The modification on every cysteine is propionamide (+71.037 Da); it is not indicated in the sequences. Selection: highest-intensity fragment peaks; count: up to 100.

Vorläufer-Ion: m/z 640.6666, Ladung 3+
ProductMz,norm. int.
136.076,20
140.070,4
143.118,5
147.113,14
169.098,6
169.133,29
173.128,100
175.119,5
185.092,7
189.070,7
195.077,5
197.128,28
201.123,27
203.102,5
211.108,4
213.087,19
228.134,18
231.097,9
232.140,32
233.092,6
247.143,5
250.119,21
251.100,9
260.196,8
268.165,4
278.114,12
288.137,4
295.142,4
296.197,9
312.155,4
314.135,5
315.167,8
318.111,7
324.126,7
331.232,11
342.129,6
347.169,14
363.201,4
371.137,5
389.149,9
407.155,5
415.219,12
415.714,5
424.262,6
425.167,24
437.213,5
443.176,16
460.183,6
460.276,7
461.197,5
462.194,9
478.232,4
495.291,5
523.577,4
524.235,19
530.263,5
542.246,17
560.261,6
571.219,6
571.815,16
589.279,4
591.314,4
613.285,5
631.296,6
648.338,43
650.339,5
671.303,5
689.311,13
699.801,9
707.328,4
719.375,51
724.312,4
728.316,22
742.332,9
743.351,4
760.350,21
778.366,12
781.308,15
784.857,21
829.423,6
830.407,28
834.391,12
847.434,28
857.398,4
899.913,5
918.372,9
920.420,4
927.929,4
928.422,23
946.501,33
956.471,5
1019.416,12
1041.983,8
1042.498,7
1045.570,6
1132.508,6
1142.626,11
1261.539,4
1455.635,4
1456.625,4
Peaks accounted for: [(147.113, "y1 +K"), (260.196, "y2 +L"), (331.232, "y3 +A"), (460.276, "y4 +E"), (591.314, "y5 +M"), (648.338, "y6 +G"), (719.375, "y7 +A"), (847.434, "y8 +Q"), (946.501, "y9 +V"), (1045.570, "y10 +V"), (1142.626, "y11 +P"), (571.815, "y11(2+)"), (231.097, "b2 +ET"), (560.261, "b5 +ETV"), (707.328, "b6 +F"), (778.366, "b7 +A"), (829.423, "y8-18"), (830.407, "y8-17"), (415.219, "y8-18(2+)"), (213.087, "b2-18"), (342.129, "b3-18"), (443.176, "b4-18"), (542.246, "b5-18"), (689.311, "b6-18"), (760.350, "b7-18"), (857.398, "b8-18"), (956.471, "b9-18"), (203.102, "a2"), (268.165, "internal APV"), (296.197, "internal PVV"), (318.111, "internal GME"), (389.149, "internal AGME"), (495.291, "internal PVVQA")]
Top hit: ETETVFAPVVQAGMEALK (prob. 99%)
Elemental formula: C85H138N20O28S
Error: +3.6 ppm
Share of listed intensity explained: 38%
Backbone bonds with an ion: 14 of 17
Species: Bos taurus
Measured neutral mass: 1918.978 Da
Order not fixed by the main ion series: E1-T2, E3-V5

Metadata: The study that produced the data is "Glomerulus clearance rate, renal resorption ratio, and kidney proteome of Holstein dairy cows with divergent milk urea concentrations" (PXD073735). This one is from Bos taurus. Sample details: strain: German Holstein; material: kidney cortex and medulla; medium: total mixed ration, 15% crude protein. Protease for the digest: trypsin. Measurements were performed with Q Exactive HF as the instrument.